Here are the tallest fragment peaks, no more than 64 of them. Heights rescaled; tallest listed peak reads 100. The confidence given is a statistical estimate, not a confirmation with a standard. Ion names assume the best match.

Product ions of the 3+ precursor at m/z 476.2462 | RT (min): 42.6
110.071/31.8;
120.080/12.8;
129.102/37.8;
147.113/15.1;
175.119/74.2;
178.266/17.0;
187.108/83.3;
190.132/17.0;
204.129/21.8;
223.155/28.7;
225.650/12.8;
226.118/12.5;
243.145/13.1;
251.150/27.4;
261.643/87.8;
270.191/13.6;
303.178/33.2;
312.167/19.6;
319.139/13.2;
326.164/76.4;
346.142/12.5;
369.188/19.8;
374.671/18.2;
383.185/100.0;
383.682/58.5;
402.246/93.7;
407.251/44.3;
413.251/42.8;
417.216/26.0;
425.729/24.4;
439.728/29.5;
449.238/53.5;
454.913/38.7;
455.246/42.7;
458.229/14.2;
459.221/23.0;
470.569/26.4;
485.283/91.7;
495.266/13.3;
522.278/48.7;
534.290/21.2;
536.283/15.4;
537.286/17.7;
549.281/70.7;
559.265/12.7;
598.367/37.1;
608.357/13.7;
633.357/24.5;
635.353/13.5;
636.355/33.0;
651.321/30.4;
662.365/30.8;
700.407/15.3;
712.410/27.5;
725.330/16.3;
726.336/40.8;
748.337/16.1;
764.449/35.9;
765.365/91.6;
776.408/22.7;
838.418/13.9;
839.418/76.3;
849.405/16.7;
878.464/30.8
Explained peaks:
- y1 +R, 175.12
- y2 +Q, 303.18
- y3 +V, 402.25
- y4 +M[Oxidation], 549.28
- y5 +L, 662.37
- y6 +N, 776.41
- b2 +RL, 270.19
- b3 +H, 407.25
- b3++, 204.13
- b4 +D, 522.28
- b4++, 261.64
- b5 +E, 651.32
- b5++, 326.16
- b6 +N, 765.37
- b6++, 383.19
- b7++ +L, 439.73
- y4-CH4SO, 485.28
- y5-CH4SO, 598.37
- y6-CH4SO, 712.41
- b6-NH3, 748.34
- b6-NH3++, 374.67
- prec-CH4SO+++, 454.91
- prec-NH3+++, 470.57
- LH-CO internal, 223.16
- LH internal, 251.15
- imm. H, 110.07
- prec-CH4SO+++ iso1, 455.25
Ranked matches:
- RLHDENLM[Oxidation]VQR 0.99
Error: +1.5 ppm
Protein: Condensin complex subunit 1 (YCS4, Q06156)
Protein positions: 1022-1032
Taxon: Saccharomyces cerevisiae
Precursor neutral mass: 1425.717 Da

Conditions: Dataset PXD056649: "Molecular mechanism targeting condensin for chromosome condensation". The origin of the sample is Saccharomyces cerevisiae. Recorded for this sample: material: recombinant full-length Sgo1 with condensin holo-complex; treatment: BS3 crosslinking; extract: gel band, GluC then trypsin digest. Cleaved with trypsin. Spectra were acquired on Orbitrap Fusion Lumos.